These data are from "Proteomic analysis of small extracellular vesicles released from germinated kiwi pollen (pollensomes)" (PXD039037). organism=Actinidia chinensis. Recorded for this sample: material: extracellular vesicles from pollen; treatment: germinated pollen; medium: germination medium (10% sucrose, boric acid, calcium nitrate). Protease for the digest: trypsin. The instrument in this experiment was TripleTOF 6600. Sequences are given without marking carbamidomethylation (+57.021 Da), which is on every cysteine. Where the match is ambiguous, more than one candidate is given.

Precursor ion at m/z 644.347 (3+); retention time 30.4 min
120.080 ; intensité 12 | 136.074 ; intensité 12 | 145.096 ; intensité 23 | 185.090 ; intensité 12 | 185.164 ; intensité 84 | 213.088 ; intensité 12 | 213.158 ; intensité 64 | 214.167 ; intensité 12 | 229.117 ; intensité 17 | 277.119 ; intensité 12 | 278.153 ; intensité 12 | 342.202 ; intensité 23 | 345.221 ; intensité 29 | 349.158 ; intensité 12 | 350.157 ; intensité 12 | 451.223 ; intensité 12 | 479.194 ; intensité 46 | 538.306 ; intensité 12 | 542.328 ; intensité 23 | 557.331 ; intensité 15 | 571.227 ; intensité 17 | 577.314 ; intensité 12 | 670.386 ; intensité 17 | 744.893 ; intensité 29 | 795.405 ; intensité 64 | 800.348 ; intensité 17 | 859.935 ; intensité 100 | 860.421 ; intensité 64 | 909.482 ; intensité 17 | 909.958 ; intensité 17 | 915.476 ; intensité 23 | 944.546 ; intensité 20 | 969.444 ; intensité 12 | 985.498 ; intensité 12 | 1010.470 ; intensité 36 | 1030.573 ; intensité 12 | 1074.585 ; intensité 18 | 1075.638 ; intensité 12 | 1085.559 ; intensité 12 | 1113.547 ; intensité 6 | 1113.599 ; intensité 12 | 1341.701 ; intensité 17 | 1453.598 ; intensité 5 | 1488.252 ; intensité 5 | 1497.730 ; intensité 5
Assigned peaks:
  542.328 y5
  670.386 y6
  985.498 y9
  1113.599 y10
  1341.701 y12
  744.893 y13²⁺
  795.405 y14²⁺
  859.935 y15²⁺
  909.482 y16²⁺
  213.158 b2
  342.202 b3
  185.164 a2
  229.117 int. VE
  120.080 imm F
Proposed peptide: LVETFLDKAEDQPQIGK
Confidence in the match: 90%
Other possibilities: -
Modifications: none | Formula: C86H139N21O29 | Theoretical neutral mass: 1930.0048 Da | Order not fixed by the main ion series: L6-D7, A9-D11, P13-K17